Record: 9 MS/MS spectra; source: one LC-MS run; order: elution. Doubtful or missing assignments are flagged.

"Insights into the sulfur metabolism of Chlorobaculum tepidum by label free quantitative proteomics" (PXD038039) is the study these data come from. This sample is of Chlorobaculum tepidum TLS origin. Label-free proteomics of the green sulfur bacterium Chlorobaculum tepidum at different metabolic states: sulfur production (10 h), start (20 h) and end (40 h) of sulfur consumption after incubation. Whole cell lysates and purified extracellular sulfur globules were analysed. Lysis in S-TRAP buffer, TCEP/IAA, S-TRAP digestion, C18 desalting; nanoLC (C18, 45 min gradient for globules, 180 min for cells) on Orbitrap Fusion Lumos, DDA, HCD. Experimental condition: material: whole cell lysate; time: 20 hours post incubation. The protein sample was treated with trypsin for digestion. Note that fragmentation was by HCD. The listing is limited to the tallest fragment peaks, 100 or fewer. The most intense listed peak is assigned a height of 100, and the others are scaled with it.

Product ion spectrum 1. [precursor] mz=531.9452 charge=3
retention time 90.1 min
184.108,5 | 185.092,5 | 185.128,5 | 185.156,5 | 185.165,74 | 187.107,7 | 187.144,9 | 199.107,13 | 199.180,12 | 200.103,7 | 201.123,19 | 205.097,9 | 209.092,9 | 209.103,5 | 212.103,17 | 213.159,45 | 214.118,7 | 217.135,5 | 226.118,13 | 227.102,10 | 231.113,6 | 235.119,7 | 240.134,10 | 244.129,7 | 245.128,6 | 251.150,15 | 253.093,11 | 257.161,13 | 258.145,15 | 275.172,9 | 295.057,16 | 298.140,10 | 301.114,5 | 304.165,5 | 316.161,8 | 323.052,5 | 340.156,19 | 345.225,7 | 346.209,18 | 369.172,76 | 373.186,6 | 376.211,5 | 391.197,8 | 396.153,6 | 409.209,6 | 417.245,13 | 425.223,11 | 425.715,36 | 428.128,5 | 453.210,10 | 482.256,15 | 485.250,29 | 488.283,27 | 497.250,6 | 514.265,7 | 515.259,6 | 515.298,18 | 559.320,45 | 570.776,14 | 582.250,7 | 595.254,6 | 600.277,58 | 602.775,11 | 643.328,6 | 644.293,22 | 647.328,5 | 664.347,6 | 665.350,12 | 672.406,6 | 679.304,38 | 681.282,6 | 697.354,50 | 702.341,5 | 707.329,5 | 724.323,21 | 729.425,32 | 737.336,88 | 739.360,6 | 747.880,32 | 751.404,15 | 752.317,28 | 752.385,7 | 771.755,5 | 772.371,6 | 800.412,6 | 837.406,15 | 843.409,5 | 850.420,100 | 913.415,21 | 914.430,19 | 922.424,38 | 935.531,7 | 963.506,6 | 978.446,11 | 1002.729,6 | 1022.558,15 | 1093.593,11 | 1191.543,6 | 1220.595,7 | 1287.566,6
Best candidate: unassigned

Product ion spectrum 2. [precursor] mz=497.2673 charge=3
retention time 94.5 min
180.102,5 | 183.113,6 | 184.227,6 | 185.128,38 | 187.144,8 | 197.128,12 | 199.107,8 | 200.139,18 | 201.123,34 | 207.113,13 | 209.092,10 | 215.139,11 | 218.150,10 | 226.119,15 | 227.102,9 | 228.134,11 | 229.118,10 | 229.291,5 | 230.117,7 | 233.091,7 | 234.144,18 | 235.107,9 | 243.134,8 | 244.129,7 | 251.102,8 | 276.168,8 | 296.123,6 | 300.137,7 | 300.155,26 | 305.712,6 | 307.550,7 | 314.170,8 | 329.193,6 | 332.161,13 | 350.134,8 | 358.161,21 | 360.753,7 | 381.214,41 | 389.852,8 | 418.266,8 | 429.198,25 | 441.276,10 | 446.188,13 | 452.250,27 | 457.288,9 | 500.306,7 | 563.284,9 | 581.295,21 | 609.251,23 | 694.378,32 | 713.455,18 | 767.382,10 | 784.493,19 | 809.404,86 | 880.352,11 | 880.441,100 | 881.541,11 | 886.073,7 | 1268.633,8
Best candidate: DKSDYPAVT[Dehydrated]LTVAK
Assignment confidence: moderate, 80%
Explained peaks: 201.123 = y2-NH3 | 609.251 = b5 | 784.493 = y8 | 200.139 = y2-H2O | 713.455 = y7 | 226.119 = b2-H2O | 446.188 = b4 | 881.541 = y9 | 441.276 = y9++ | 218.150 = y2 | 227.102 = b2-NH3 | 418.266 = y4 | 244.129 = b2 | 296.123 = b5-H2O++

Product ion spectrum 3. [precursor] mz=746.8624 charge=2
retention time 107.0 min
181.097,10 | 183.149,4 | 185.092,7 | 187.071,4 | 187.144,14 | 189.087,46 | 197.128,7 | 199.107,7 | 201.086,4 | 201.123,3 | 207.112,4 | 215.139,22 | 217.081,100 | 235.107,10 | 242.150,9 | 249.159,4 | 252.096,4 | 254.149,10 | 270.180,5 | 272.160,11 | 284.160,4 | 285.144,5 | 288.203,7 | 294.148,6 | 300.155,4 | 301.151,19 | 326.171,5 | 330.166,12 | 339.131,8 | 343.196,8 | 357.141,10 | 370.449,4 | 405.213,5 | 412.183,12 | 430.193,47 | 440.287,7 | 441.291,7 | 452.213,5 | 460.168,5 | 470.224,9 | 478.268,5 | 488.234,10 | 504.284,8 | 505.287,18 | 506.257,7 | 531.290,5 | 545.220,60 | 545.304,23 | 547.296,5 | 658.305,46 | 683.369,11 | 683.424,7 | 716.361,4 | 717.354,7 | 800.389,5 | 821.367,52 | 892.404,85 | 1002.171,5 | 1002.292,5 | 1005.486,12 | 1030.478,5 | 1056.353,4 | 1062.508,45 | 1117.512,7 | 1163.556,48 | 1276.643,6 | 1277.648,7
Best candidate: SEITGIAYIDEN[Ammonia-loss]GK
Assignment confidence: moderate, 75%
Explained peaks: 217.081 = b2 | 892.404 = y8 | 545.220 = y5 | 821.367 = y7 | 1163.556 = y11 | 430.193 = y4 | 189.087 = a2 | 658.305 = y6 | 1062.508 = y10 | 215.139 = internal-IT | 301.151 = y3 | 187.144 = internal-IT-CO | 1005.486 = y9 | 412.183 = y4-H2O | 330.166 = b3 | 272.160 = internal-ITG | 488.234 = b5 | 254.149 = internal-ITG-H2O | 235.107 = internal-AY | 470.224 = b5-H2O | 242.150 = internal-GIA | 343.196 = internal-TGIA | 197.128 = internal-IT-H2O | 1277.648 = y12 iso1 | 1276.643 = y12 | 405.213 = internal-GIAY | 207.112 = internal-AY-CO

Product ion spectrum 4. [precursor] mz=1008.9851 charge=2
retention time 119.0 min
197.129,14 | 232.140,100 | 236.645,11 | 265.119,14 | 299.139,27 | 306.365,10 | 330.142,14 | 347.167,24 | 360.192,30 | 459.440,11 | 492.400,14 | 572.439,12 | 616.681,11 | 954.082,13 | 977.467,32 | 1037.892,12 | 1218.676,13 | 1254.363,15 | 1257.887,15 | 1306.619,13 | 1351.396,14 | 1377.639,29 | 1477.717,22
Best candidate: ITYYVAGTGNPASFVEN[Deamidated]GR
Assignment confidence: strong, 90%
Source protein: DNA-directed DNA polymerase (CT2284, Q8KA84)
Explained peaks: 232.140 = y2 | 977.467 = y9 | 360.192 = b3-H2O | 1377.639 = y14 | 347.167 = y3 | 330.142 = y3-NH3 | 265.119 = internal-TY | 197.129 = b2-H2O

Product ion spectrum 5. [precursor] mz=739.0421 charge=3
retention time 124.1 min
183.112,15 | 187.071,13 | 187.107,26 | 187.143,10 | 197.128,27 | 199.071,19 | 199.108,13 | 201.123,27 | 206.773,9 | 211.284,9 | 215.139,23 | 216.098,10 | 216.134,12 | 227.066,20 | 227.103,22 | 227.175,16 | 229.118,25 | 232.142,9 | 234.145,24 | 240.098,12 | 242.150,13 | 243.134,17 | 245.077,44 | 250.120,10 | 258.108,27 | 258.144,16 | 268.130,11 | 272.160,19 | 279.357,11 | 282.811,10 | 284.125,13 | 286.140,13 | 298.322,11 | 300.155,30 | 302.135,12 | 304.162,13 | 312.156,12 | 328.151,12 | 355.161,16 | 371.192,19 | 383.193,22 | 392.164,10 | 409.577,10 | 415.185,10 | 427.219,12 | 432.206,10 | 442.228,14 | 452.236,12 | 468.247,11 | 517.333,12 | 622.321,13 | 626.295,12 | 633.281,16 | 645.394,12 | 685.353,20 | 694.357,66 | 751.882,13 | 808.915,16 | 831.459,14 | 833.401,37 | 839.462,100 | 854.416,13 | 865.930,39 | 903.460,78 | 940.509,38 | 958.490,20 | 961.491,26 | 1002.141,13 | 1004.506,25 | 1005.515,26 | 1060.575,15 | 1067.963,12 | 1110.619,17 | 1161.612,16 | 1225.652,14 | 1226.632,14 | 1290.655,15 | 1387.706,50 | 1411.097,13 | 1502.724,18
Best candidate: IGEALDLDPETVKTVAEEER as its M+1 isotope
Assignment confidence: very strong, 99%
Source protein: Chlorophyllide reductase, BchY subunit (bchY, Q8KBG1)
Explained peaks: 694.357 = y12++ | 1387.706 = y12 | 865.930 = y15++ | 833.401 = y7 | 300.155 = b3 | 258.108 = internal-GEA | 961.491 = y8 | 685.353 = y12-H2O++ | 371.192 = b4 | 272.160 = a3 | 1502.724 = y13 | 1161.612 = y10 | 633.281 = y5 | 1060.575 = y9 | 1290.655 = y11 | 304.162 = y2 | 427.219 = internal-PETV | 240.098 = internal-GEA-H2O | 328.151 = internal-PET

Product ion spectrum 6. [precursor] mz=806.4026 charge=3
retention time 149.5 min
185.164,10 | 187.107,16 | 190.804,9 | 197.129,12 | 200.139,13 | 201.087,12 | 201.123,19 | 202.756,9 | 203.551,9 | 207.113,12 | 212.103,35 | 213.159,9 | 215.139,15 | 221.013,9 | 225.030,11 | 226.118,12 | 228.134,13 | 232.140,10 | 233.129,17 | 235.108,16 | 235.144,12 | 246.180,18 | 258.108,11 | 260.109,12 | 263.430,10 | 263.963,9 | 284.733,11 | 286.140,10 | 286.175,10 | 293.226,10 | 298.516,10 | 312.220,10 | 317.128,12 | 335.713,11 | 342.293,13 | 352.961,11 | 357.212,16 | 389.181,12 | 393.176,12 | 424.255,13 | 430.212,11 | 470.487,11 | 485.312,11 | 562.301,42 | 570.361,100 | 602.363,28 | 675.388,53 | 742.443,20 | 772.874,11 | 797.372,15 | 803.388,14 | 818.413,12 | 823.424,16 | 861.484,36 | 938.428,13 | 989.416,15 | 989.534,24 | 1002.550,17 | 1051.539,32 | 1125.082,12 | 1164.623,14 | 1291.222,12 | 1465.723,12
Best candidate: GTAYLTDVGMTGPYQSVIGMQVK as its M+1 isotope
Assignment confidence: strong, 90%
Source protein: TIGR00282 family metallophosphoesterase (CT0357, Q8KFG9)
Explained peaks: 675.388 = y6 | 562.301 = y5 | 861.484 = y8 | 212.103 = b3-H2O | 989.534 = y9 | 246.180 = y2 | 357.212 = y3-NH3 | 803.388 = b8-H2O | 393.176 = b4 | 389.181 = internal-PYQ | 317.128 = internal-GMQ | 430.212 = internal-IGMQ

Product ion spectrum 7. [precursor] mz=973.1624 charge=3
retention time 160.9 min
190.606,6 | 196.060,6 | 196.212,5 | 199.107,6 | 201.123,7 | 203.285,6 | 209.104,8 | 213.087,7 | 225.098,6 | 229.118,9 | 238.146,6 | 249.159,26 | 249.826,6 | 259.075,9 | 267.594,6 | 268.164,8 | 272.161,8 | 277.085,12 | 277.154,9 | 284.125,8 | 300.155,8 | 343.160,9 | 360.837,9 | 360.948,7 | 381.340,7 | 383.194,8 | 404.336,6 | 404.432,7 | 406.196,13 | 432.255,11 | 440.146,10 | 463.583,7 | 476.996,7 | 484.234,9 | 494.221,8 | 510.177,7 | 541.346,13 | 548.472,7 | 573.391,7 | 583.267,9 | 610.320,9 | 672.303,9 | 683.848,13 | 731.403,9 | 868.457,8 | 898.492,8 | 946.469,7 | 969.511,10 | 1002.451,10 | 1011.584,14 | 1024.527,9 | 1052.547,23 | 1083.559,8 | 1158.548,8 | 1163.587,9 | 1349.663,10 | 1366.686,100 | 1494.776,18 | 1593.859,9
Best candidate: LYEM[Oxidation]FLGPLDQVKPWNTHGIEGISR as its M+1 isotope
Assignment confidence: strong, 90%
Source protein: Leucine--tRNA ligase (leuS, Q8KBY2)
Explained peaks: 1366.686 = y12 | 249.159 = a2 | 1052.547 = y19++ | 1494.776 = y13 | 683.848 = y12++ | 406.196 = b3 | 277.085 = internal-EM[Oxidation] | 432.255 = y4 | 969.511 = y9 | 440.146 = internal-YEM[Oxidation] | 1349.663 = y12-NH3 | 259.075 = internal-EM[Oxidation]-H2O | 229.118 = internal-LD | 731.403 = y7 | 277.154 = b2 | 1593.859 = y14 | 343.160 = internal-DQV | 268.164 = internal-LGP | 1083.559 = y10 | 383.194 = internal-GPLD | 300.155 = internal-GIE | 868.457 = y8 | 201.123 = internal-IS

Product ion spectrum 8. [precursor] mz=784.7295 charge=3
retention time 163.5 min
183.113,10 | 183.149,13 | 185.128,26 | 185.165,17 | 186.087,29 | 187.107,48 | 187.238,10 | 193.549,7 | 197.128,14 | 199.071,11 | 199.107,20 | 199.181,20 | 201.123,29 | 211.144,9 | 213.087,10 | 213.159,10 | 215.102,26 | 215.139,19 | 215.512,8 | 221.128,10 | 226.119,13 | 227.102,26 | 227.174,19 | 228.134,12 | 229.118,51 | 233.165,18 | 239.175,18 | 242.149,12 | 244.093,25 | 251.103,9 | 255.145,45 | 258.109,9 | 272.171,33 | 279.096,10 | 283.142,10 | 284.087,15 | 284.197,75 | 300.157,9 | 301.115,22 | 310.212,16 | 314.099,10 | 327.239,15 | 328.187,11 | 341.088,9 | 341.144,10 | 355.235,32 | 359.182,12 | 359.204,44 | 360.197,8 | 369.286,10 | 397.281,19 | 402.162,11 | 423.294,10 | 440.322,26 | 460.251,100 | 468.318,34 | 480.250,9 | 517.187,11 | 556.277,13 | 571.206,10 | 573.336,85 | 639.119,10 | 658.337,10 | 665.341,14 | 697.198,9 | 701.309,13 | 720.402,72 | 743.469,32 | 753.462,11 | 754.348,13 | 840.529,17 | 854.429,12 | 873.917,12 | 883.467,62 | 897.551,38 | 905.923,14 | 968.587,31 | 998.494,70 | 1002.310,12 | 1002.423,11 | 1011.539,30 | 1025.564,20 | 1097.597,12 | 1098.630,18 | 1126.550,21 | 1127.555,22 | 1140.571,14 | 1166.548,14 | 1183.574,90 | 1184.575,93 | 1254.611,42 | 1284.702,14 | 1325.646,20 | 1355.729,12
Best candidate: GILLALDSEN[Deamidated]AAGQDYFITSPR
Assignment confidence: moderate, 70%
Other candidates: GILLALDSENAAGQDYFITSPR as its M+1 isotope [very weak, 15%]
A deamidated peptide is hard to tell from a heavier isotope of the unmodified one.
Source protein: NAD-dependent epimerase/dehydratase family protein/3-beta hydroxysteroid dehydrogenase/isomerase family protein (CT1949, Q8KB45)
Explained peaks, taking the likeliest candidate: 460.251 = y4 | 1184.575 = y10 iso1 | 1183.574 = y10 | 573.336 = y5 | 284.197 = b3 | 720.402 = y6 | 998.494 = y8 | 883.467 = y7 | 255.145 = y2-NH3 | 359.204 = y3 | 1254.611 = y11 | 468.318 = b5 | 272.171 = y2 | 440.322 = a5 | 1127.555 = y9 iso1 | 301.115 = internal-GQD | 1126.550 = y9 | 1325.646 = y12 | 397.281 = b4 | 1166.548 = y10-NH3 | 369.286 = a4 | 258.109 = internal-N[Deamidated]AA | 300.157 = internal-ALD

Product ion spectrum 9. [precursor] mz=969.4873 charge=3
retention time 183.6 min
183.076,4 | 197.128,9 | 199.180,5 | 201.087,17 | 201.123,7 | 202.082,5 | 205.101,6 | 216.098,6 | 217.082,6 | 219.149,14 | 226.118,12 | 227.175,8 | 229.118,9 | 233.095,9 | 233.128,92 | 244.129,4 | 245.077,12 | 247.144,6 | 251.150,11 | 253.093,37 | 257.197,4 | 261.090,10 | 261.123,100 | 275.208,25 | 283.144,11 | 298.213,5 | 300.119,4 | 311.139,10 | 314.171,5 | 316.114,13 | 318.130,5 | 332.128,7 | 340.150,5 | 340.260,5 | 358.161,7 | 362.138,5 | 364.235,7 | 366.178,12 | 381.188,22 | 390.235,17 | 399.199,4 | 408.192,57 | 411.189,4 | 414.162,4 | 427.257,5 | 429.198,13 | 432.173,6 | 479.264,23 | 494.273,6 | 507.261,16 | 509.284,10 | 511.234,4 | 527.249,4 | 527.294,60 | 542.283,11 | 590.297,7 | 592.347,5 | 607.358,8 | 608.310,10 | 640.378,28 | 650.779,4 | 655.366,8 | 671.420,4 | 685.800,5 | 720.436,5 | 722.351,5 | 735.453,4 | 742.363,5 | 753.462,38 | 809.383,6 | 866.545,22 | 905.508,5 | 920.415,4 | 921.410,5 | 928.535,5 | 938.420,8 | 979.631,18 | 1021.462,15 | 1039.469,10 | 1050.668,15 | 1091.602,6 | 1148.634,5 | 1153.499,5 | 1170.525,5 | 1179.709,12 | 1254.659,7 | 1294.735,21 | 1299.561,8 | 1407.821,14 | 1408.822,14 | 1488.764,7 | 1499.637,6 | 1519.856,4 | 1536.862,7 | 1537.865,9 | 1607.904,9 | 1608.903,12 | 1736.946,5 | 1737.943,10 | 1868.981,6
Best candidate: PYFVTNSETMEAELDEALILIHDKK
Assignment confidence: very strong, 99%
Source protein: Chaperonin GroEL (groEL, Q8KF02)
Explained peaks: 261.123 = b2 | 233.128 = a2 | 527.294 = y4 | 408.192 = b3 | 753.462 = y6 | 253.093 = internal-HD | 640.378 = y5 | 275.208 = y2 | 479.264 = a4 | 381.188 = internal-HDK | 866.545 = y7 | 1294.735 = y11 | 979.631 = y8 | 201.087 = internal-EA | 390.235 = y3 | 507.261 = b4 | 1050.668 = y9 | 1021.462 = b9-H2O | 219.149 = internal-FV-CO | 1408.822 = y12 iso1 | 1407.821 = y12 | 429.198 = internal-AELD | 316.114 = internal-DEA | 1179.709 = y10 | 245.077 = internal-DE | 366.178 = internal-IHD | 1608.903 = y14 iso1 | 283.144 = internal-YF-CO | 251.150 = internal-IH | 1039.469 = b9 | 608.310 = b5 | 261.090 = internal-ME | 311.139 = internal-YF | 1737.943 = y15 iso1 | 509.284 = y4-H2O | 1537.865 = y13 iso1 | 1607.904 = y14 | 229.118 = internal-LD | 233.095 = internal-TM | 227.175 = internal-LI | 938.420 = b8 | 1299.561 = b11 | 590.297 = b5-H2O | 332.128 = internal-MEA | 364.235 = internal-LIH | 358.161 = internal-ELD | 1536.862 = y13 | 201.123 = internal-VT | 217.082 = internal-SE | 494.273 = internal-IHDK | 432.173 = internal-TNSE | 216.098 = internal-TN | 247.144 = internal-FV | 205.101 = internal-TM-CO | 1499.637 = b13 | 809.383 = b7 | 318.130 = internal-SET | 722.351 = b6 | 340.260 = internal-LIL | 1736.946 = y15 | 298.213 = internal-ALI | 202.082 = internal-NS | 362.138 = internal-ETM | 340.150 = internal-ELD-H2O | 921.410 = b8-H2O iso1 | 427.257 = internal-EALI | 314.171 = internal-AEL | 199.180 = internal-LI-CO | 920.415 = b8-H2O | 183.076 = internal-EA-H2O | 244.129 = internal-DK | 257.197 = y2-H2O | 735.453 = y6-H2O | 300.119 = internal-SET-H2O